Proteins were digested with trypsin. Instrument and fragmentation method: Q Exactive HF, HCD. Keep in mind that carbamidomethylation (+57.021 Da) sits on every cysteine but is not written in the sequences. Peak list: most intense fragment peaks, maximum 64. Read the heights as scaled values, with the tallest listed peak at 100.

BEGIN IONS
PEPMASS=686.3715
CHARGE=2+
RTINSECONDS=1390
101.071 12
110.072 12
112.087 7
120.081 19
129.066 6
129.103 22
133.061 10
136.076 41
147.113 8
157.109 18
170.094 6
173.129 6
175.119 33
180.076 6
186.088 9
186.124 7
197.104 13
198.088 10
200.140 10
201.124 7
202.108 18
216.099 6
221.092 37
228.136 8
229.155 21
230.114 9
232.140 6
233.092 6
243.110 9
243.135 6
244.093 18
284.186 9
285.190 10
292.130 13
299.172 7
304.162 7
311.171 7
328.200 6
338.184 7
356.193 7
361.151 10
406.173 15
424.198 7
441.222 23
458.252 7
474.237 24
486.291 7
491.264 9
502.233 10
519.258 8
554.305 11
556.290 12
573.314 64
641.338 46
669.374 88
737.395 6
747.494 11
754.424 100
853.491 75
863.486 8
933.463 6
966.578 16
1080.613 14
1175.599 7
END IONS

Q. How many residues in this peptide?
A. Residue count: 12.

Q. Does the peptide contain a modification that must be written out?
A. Modifications to report: none.

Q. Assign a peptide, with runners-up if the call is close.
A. YGANLVLSIHER [99%]

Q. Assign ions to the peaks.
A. 754.424: y6, 853.491: y7, 641.338: y5, 136.076: imm Y, 221.092: b2, 175.119: y1, 441.222: y3, 157.109: y1-H2O, 966.578: y8, 406.173: b4, 1080.613: y9, 292.130: b3, 110.072: imm H, 101.071: internal GA-CO, 554.305: y4, 502.233: b5-NH3, 200.140: internal NL-CO, 491.264: a5, 243.110: internal GAN, 186.088: internal AN, 519.258: b5, 228.136: internal NL, 112.087: imm R-NH3, 356.193: internal GANL, 201.124: internal LS, 338.184: internal SIH, 304.162: y2, 299.172: internal ANL, 424.198: y3-NH3, 173.129: internal LS-CO, 737.395: y6-NH3, 129.066: internal GA